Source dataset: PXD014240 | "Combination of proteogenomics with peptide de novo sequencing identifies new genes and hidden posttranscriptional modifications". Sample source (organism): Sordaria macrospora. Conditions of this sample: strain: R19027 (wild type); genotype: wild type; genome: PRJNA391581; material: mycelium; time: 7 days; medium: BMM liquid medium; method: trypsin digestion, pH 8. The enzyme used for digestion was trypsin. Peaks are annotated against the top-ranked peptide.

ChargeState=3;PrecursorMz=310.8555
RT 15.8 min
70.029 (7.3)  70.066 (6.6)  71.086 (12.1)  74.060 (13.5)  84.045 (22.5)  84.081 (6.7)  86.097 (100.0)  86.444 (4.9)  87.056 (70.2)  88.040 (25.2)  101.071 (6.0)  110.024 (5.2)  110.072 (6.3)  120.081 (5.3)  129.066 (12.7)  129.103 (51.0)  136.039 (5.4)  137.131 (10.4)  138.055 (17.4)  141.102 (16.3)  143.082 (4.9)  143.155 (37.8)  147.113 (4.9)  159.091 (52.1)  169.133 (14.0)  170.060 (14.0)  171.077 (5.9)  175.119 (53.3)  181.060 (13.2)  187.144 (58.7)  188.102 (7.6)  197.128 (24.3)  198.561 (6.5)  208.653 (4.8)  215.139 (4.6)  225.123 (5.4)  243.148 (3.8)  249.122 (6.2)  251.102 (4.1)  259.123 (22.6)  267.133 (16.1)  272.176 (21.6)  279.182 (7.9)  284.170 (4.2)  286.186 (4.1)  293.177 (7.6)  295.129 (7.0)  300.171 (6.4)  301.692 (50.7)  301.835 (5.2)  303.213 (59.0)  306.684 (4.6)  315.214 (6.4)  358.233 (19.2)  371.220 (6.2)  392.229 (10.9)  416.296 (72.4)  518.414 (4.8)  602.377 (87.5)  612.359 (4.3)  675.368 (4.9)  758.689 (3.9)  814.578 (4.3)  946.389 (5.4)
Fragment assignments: 175.119 (y1), 303.213 (y2), 416.296 (y3), 208.653 (y3(2+)), 602.377 (y4), 301.692 (y4(2+)), 358.233 (y5(2+)), 286.186 (y2-NH3), 293.177 (y4-NH3(2+)), 87.056 (a1), 188.102 (a2), 187.144 (int TI-CO), 197.128 (int TI-H2O), 215.139 (int TI), 272.176 (int IW-CO), 300.171 (int IW), 74.060 (immonium T), 84.081 (immonium K-NH3), 86.097 (immonium L/I), 159.091 (immonium W)
Candidates: {"NTIWIKR": "near certain"}
PTMs: none; Calculated monoisotopic mass: 929.5447 Da; Species: Sordaria macrospora; Order taken from the database: N1-T2